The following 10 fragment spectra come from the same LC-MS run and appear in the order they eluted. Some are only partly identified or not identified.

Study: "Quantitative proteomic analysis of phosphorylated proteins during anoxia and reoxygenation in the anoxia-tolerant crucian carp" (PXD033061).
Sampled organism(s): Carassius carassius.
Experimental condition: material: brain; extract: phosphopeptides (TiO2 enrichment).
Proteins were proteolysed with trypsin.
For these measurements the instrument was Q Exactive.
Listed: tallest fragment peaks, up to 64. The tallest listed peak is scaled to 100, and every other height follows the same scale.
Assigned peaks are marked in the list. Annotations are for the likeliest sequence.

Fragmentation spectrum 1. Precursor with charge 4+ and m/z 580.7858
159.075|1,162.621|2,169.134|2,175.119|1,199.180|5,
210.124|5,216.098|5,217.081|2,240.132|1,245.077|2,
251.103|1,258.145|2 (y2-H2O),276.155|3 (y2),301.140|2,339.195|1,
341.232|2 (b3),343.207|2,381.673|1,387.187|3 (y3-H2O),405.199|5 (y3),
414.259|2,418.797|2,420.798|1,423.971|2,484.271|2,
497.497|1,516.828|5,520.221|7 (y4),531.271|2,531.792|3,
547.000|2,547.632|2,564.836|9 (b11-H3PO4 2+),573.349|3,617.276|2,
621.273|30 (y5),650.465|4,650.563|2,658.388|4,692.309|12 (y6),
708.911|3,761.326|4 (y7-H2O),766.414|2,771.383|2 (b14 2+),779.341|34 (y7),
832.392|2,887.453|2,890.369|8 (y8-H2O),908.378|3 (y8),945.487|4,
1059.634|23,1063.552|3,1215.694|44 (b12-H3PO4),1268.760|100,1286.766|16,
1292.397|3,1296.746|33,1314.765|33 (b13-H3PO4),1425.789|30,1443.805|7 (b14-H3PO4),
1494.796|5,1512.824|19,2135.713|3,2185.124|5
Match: IARPIRPS[+79.9663]PASSVESATDEEK - fair, 75%; else IARPIRPSPAS[+79.9663]SVESATDEEK - speculative, 25%
Neutral mass: 2319.114 Da

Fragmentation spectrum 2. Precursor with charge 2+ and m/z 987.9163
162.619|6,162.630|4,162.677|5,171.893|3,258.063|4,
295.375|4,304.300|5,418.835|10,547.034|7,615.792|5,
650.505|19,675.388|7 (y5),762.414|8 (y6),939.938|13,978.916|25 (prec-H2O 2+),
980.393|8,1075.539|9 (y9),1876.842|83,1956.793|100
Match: T[+79.9663]MSNEQESPESPFQKR - speculative, 30%; else TMS[+79.9663]NEQESPESPFQKR - speculative, 15%; else TMSNEQES[+79.9663]PESPFQKR - speculative, 10%
Neutral mass: 1973.818 Da

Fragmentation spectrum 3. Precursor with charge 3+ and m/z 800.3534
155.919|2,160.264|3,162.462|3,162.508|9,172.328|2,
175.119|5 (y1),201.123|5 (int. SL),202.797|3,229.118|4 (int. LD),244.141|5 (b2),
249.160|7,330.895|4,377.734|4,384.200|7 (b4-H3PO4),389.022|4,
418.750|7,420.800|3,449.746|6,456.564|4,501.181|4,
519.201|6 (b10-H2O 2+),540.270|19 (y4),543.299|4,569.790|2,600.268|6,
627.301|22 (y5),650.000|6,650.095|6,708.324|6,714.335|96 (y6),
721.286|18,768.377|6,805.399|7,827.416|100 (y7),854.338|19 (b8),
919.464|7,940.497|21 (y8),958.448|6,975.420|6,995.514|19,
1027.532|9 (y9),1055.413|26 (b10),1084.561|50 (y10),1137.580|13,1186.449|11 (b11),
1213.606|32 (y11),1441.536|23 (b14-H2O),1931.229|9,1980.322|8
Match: RSS[+79.9663]AGSLDSNMEGSIISSPHMR - fair, 70%; else RSSAGS[+79.9663]LDSNMEGSIISSPHMR - speculative, 15%; else RS[+79.9663]SAGSLDSNMEGSIISSPHMR - speculative, 10%
Neutral mass: 2398.038 Da

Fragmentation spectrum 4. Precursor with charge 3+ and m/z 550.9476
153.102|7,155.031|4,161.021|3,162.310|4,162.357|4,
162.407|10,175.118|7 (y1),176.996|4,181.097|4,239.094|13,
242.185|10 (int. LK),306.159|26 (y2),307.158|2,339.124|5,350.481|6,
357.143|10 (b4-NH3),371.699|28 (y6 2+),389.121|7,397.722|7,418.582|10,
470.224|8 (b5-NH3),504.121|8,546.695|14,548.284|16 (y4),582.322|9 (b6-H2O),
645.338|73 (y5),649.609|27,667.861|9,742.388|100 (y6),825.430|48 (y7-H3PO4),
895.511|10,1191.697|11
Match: QSTGLLKT[+79.9663]PPLEMR - firm, 99%
Chemical formula: C68H120N19O24PS
Calculated mass: 1649.8212 Da
Bond coverage: 5 of 13
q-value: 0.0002
Neutral mass: 1649.821 Da

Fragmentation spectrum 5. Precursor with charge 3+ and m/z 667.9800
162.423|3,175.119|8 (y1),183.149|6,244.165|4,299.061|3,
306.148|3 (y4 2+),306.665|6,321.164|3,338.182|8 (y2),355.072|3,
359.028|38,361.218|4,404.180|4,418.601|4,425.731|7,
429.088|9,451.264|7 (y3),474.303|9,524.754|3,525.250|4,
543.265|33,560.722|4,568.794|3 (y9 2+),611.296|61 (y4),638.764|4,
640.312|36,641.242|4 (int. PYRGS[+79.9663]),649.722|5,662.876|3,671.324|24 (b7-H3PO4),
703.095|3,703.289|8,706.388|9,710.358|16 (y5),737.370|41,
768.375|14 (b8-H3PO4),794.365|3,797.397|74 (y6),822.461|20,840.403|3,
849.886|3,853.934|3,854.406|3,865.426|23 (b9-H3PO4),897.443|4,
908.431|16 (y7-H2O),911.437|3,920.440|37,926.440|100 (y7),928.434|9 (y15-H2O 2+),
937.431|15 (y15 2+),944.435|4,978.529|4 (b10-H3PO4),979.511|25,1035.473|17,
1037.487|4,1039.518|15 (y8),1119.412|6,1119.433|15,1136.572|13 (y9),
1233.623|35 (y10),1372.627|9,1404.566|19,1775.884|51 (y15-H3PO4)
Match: GAPYRGS[+79.9663]PPIESVC[+57.0215]LYR - firm, 99%
Chemical formula: C85H133N24O28PS
Calculated mass: 2000.9179 Da
Bond coverage: 11 of 16
Neutral mass: 2000.918 Da

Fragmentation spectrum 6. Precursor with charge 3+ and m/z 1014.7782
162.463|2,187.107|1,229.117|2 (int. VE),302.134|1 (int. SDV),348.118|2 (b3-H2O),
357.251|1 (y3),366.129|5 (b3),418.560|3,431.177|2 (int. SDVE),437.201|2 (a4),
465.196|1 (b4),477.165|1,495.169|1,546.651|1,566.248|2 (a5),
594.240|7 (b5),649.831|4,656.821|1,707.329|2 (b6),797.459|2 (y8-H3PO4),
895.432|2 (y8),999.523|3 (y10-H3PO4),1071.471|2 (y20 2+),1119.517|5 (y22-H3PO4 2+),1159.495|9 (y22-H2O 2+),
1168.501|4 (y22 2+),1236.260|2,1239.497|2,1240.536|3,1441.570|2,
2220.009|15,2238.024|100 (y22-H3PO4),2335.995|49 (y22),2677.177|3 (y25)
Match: YSDVEIPPSATGYSYAEDSDSGARS[+79.9663]PLK - fair, 75%; else YSDVEIPPSATGYSYAEDSDS[+79.9663]GARSPLK - speculative, 15%
Neutral mass: 3041.313 Da

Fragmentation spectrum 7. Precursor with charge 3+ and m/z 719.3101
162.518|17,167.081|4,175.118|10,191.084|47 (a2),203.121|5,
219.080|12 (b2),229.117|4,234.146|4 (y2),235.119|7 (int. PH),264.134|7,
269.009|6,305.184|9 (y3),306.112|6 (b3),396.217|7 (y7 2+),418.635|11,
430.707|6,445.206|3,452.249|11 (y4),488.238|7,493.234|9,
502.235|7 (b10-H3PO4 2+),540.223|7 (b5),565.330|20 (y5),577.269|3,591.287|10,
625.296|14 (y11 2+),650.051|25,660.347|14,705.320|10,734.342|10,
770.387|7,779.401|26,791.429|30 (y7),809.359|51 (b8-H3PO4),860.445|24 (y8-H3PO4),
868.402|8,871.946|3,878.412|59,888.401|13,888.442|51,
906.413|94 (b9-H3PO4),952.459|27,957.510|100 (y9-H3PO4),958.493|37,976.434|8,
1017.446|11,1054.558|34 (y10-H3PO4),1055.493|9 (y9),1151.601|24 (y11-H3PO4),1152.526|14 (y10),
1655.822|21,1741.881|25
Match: SMSPHSIS[+79.9663]PPPS[+79.9663]PEIFASK - fair, 70%; else SMSPHS[+79.9663]ISPPPS[+79.9663]PEIFASK - speculative, 30%
Neutral mass: 2154.908 Da

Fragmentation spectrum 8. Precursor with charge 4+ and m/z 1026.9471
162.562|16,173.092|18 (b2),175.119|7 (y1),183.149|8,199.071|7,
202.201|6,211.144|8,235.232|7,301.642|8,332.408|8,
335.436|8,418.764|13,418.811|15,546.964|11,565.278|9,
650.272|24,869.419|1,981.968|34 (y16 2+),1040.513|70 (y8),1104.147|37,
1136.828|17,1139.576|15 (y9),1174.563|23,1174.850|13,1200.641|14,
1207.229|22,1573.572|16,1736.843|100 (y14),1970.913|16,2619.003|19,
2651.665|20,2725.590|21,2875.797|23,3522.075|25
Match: TAES[+79.9663]PLVSSGEADHENLASS[+79.9663]PEPEEELVSTWESFKR - speculative, 25%; else TAES[+79.9663]PLVSSGEADHENLAS[+79.9663]SPEPEEELVSTWESFKR - speculative, 5%; else TAES[+79.9663]PLVS[+79.9663]SGEADHENLASSPEPEEELVSTWESFKR - speculative, 5%; else TAES[+79.9663]PLVSS[+79.9663]GEADHENLASSPEPEEELVSTWESFKR - speculative, 5%
Neutral mass: 4103.759 Da

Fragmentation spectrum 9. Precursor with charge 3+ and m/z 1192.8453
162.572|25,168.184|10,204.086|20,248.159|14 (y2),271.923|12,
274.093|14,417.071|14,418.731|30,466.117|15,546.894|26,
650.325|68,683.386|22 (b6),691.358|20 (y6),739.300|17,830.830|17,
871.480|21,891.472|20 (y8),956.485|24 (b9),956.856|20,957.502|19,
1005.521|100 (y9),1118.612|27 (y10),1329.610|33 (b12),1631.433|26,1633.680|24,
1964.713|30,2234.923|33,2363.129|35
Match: RIGDLQAAMEDEMET[+79.9663]DDDDDLINSLQDTVTK - good, 90%
Chemical formula: C141H231N38O64PS2
Calculated mass: 3575.5168 Da
Bond coverage: 8 of 30
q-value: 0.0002
Neutral mass: 3575.514 Da

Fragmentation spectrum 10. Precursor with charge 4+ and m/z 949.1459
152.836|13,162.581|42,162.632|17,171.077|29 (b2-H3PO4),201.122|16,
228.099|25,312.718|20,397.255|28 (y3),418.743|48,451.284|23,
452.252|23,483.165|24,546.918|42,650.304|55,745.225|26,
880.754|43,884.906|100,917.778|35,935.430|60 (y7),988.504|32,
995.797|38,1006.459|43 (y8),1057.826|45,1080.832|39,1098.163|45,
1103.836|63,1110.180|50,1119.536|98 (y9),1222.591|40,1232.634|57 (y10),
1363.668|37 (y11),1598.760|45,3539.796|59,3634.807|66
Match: TS[+79.9663]TSS[+79.9663]WSEEPVHSNMDISTGHMILAYMEDHLK - speculative, 5%; else TS[+79.9663]TS[+79.9663]SWSEEPVHSNMDISTGHMILAYMEDHLK - speculative, 5%; else TS[+79.9663]TSSWS[+79.9663]EEPVHSNMDISTGHMILAYMEDHLK - speculative, 5%; else TS[+79.9663]TSSWSEEPVHS[+79.9663]NMDISTGHMILAYMEDHLK - speculative, 5%
Neutral mass: 3792.554 Da